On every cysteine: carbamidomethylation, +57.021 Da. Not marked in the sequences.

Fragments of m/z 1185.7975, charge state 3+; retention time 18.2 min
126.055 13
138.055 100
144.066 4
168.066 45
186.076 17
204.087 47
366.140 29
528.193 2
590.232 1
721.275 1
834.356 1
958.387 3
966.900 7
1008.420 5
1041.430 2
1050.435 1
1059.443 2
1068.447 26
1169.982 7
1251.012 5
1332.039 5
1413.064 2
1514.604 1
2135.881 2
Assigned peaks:
138.055 oxonium HexNAc fragment
144.066 oxonium HexNAc fragment
168.066 oxonium HexNAc-2H2O
186.076 oxonium HexNAc-H2O
204.087 oxonium HexNAc
366.140 oxonium HexHexNAc
528.193 oxonium Hex2HexNAc
590.232 b5
721.275 b6
834.356 b7
966.900 Y0(2+)
1068.447 Y1(2+)
1169.982 Y2(2+)
1251.012 Y3(2+)
1332.039 Y4(2+)
1413.064 Y5(2+)
2135.881 Y1
Suggested sequence: HEEGHMLN[Glycan:HexNAc4Hex5]CTCFGQGR (high)
Modified residues: an N-glycan of composition HexNAc4Hex5 on N8; Precursor mass error: +1.8 ppm; Explained intensity: 92%; From protein: Fibronectin (FN1, P02751); Location: 535-550; Observed mass: 3554.371 Da

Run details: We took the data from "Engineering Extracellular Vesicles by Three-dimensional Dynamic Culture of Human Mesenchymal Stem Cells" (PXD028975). The sample under study is from Homo sapiens. Conditions of this sample: strain: primary bone marrow mesenchymal stem cells; material: extracellular vesicles from conditioned medium; treatment: 3D dynamic aggregate culture; medium: alpha-MEM with 10% EV-depleted fetal bovine serum; extract: PEG precipitation, S-trap digest, high pH reversed-phase fractionation. Proteins were digested with trypsin. Measured on Q Exactive HF.